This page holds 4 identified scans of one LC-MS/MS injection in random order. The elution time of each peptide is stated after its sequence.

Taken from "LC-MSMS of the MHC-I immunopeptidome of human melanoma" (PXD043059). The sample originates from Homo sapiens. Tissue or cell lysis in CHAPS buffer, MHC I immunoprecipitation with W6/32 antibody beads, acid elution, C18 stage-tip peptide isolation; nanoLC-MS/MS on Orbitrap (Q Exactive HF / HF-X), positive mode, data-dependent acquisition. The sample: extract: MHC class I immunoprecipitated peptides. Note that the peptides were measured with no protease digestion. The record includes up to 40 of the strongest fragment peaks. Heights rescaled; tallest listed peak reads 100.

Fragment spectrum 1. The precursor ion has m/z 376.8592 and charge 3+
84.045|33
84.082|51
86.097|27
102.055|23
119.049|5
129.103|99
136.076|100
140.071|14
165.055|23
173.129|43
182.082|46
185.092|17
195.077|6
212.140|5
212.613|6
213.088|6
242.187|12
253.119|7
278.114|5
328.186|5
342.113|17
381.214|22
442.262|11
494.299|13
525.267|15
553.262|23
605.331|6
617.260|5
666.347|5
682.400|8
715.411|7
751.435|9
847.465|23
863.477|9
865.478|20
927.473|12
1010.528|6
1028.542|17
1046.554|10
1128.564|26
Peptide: ETM[+15.9949]KELKAY
Match probability: 0.99
Annotation:
84.045|33 "E-H2O immonium"
84.082|51 "K-NH3 immonium"
86.097|27 "L/I immonium"
102.055|23 "a1"
119.049|5 "unknown"
129.103|99 "unknown"
136.076|100 "Y immonium"
140.071|14 "unknown"
165.055|23 "unknown"
173.129|43 "unknown"
182.082|46 "y1"
185.092|17 "unknown"
195.077|6 "unknown"
212.140|5 "unknown"
212.613|6 "unknown"
213.088|6 "b2-H2O"
242.187|12 "unknown"
253.119|7 "y2"
278.114|5 "unknown"
328.186|5 "unknown"
342.113|17 "unknown"
381.214|22 "y3"
442.262|11 "unknown"
494.299|13 "y4"
525.267|15 "unknown"
553.262|23 "unknown"
605.331|6 "y5-H2O"
617.260|5 "b5-H2O"
666.347|5 "unknown"
682.400|8 "unknown"
715.411|7 "unknown"
751.435|9 "y6"
847.465|23 "unknown"
863.477|9 "unknown"
865.478|20 "unknown"
927.473|12 "unknown"
1010.528|6 "unknown"
1028.542|17 "unknown"
1046.554|10 "unknown"
1128.564|26 "p"
RT: 31.0 min

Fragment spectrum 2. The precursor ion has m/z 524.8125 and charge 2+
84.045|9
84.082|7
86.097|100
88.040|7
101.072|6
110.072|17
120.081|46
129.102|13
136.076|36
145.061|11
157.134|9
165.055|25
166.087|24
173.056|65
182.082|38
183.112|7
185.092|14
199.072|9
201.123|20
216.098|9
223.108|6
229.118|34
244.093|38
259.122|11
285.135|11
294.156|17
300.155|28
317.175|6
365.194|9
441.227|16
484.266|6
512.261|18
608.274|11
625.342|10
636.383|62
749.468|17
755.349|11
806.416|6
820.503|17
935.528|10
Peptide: LDALGLKRY
Match probability: 0.99
Annotation:
84.045|9 "unknown"
84.082|7 "K-NH3 immonium"
86.097|100 "L/I immonium"
88.040|7 "D immonium"
101.072|6 "unknown"
110.072|17 "unknown"
120.081|46 "unknown"
129.102|13 "unknown"
136.076|36 "Y immonium"
145.061|11 "unknown"
157.134|9 "unknown"
165.055|25 "unknown"
166.087|24 "unknown"
173.056|65 "unknown"
182.082|38 "y1"
183.112|7 "unknown"
185.092|14 "unknown"
199.072|9 "unknown"
201.123|20 "a2"
216.098|9 "unknown"
223.108|6 "unknown"
229.118|34 "b2"
244.093|38 "unknown"
259.122|11 "unknown"
285.135|11 "unknown"
294.156|17 "unknown"
300.155|28 "b3"
317.175|6 "unknown"
365.194|9 "unknown"
441.227|16 "unknown"
484.266|6 "unknown"
512.261|18 "unknown"
608.274|11 "unknown"
625.342|10 "unknown"
636.383|62 "y5"
749.468|17 "y6"
755.349|11 "unknown"
806.416|6 "unknown"
820.503|17 "y7"
935.528|10 "y8"
RT: 75.7 min

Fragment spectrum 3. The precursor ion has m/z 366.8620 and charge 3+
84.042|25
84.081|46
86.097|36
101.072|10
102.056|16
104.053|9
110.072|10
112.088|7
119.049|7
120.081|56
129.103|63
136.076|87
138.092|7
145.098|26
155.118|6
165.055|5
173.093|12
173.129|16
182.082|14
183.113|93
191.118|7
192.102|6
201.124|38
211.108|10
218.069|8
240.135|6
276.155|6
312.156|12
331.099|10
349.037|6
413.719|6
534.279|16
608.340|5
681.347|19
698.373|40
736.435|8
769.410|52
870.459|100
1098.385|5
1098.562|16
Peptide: EVTAFYRGR
Match probability: 0.99
Annotation:
84.042|25 "unknown"
84.081|46 "unknown"
86.097|36 "unknown"
101.072|10 "unknown"
102.056|16 "a1"
104.053|9 "unknown"
110.072|10 "unknown"
112.088|7 "R-NH3 immonium"
119.049|7 "unknown"
120.081|56 "F immonium"
129.103|63 "unknown"
136.076|87 "Y immonium"
138.092|7 "unknown"
145.098|26 "int(TA-CO)"
155.118|6 "unknown"
165.055|5 "unknown"
173.093|12 "int(TA)"
173.129|16 "unknown"
182.082|14 "unknown"
183.113|93 "unknown"
191.118|7 "unknown"
192.102|6 "unknown"
201.124|38 "a2"
211.108|10 "b2-H2O"
218.069|8 "unknown"
240.135|6 "unknown"
276.155|6 "y4^2"
312.156|12 "b3-H2O"
331.099|10 "unknown"
349.037|6 "unknown"
413.719|6 "unknown"
534.279|16 "y4-NH3"
608.340|5 "unknown"
681.347|19 "y5-NH3"
698.373|40 "y5"
736.435|8 "unknown"
769.410|52 "y6"
870.459|100 "y7"
1098.385|5 "unknown"
1098.562|16 "p"
RT: 42.5 min

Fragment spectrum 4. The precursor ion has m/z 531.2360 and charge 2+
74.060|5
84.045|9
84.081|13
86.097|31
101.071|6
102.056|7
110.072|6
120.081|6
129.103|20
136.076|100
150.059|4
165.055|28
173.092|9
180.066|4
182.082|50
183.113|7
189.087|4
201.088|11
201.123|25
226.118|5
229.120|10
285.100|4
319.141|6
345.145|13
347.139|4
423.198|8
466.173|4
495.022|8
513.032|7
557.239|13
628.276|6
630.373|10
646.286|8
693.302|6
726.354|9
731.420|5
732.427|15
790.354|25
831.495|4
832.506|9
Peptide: EVAQM[+15.9949]AAYY
Match probability: 0.99
Annotation:
74.060|5 "unknown"
84.045|9 "E-H2O immonium"
84.081|13 "unknown"
86.097|31 "unknown"
101.071|6 "Q immonium"
102.056|7 "a1"
110.072|6 "unknown"
120.081|6 "unknown"
129.103|20 "unknown"
136.076|100 "Y immonium"
150.059|4 "unknown"
165.055|28 "unknown"
173.092|9 "unknown"
180.066|4 "unknown"
182.082|50 "y1"
183.113|7 "unknown"
189.087|4 "unknown"
201.088|11 "unknown"
201.123|25 "a2"
226.118|5 "unknown"
229.120|10 "b2"
285.100|4 "unknown"
319.141|6 "unknown"
345.145|13 "y2"
347.139|4 "int(AQM[+15.9949])"
423.198|8 "unknown"
466.173|4 "unknown"
495.022|8 "unknown"
513.032|7 "unknown"
557.239|13 "b5-H2O"
628.276|6 "b6-H2O"
630.373|10 "unknown"
646.286|8 "b6"
693.302|6 "unknown"
726.354|9 "unknown"
731.420|5 "unknown"
732.427|15 "unknown"
790.354|25 "unknown"
831.495|4 "unknown"
832.506|9 "unknown"
RT: 51.9 min